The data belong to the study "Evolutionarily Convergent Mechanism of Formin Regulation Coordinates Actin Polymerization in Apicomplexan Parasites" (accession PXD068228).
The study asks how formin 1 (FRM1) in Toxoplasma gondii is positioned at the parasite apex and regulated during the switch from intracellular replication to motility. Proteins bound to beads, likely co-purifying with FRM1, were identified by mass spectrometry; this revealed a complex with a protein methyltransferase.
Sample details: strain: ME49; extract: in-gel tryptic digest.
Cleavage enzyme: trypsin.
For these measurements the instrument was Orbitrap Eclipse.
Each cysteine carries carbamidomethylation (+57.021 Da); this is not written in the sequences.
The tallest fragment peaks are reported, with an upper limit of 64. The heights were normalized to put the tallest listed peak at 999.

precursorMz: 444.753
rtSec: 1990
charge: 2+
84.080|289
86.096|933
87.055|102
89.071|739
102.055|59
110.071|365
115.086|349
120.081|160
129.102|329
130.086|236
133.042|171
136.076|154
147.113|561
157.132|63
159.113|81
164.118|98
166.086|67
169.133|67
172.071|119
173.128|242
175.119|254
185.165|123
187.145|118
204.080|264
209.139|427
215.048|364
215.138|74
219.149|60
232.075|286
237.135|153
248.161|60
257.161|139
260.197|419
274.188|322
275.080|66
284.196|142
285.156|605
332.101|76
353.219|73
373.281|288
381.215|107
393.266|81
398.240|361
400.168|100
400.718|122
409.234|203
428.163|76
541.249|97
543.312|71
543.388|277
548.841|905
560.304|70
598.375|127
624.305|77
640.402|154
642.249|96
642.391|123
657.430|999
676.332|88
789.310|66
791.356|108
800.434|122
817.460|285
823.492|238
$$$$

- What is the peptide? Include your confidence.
  ACNGLLLK
Assignment confidence: 99%
Close rivals: none

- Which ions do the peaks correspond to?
  147.113: y1, 260.197: y2, 373.281: y3, 543.388: y5, 657.430: y6, 817.460: y7, 409.234: y7^2, 232.075: b2, 129.102: y1-H2O, 130.086: y1-NH3, 640.402: y6-NH3, 800.434: y7-NH3, 400.718: y7-NH3^2, 204.080: a2, 284.196: int(GLL), 285.156: int(NGL), 332.101: int(CNG), 398.240: int(NGLL), 84.080: immonium K-NH3, 86.096: immonium L/I, 87.055: immonium N, 133.042: immonium C(cam)

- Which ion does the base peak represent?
  That's y6 at m/z 657.430, in other words the last 6 residues (NGLLLK), charge 1+.

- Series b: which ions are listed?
  b2.